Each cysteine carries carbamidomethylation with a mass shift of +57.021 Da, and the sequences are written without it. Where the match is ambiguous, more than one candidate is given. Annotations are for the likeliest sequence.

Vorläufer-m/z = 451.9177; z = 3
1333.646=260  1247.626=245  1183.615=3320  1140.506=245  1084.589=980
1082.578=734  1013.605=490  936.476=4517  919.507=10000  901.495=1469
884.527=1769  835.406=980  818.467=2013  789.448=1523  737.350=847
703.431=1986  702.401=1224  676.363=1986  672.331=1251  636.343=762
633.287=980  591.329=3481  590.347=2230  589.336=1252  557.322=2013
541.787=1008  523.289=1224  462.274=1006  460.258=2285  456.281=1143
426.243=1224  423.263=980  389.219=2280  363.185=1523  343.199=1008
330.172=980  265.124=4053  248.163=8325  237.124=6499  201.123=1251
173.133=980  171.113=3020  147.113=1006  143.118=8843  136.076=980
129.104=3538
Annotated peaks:
y1 +K: 147.113
y2 +T: 248.163
y3 +D: 363.185
y5 +KV: 590.347
y6 +I: 703.431
y7 +D: 818.467
y8 +T: 919.507
y8++: 460.258
y9 +Y: 1082.578
y9++: 541.787
y10 +T: 1183.615
b2 +GI: 171.113
y8-H2O: 901.495
b6-H2O: 633.287
a2: 143.118
int KVD: 343.199
int DIKV: 456.281
Imm-Y: 136.076
Best candidate: GITYTDIKVDTK
Estimated probability: 90%
PTMs: none
Formula: C60H100N14O21
Calculated monoisotopic mass: 1352.7187 Da
Precursor error: +9.2 ppm
Intensity explained: 52%
Precursor neutral mass: 1352.731 Da
Residues the ladder does not order: G1-I2, K8-V9

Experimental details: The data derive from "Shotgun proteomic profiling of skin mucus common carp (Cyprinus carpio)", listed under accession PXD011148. Source species: Cyprinus carpio. The sample: material: skin mucus; treatment: non-exposed control; group: non-exposed control. The enzyme used for digestion was trypsin. Note that the instrument was TripleTOF 5600.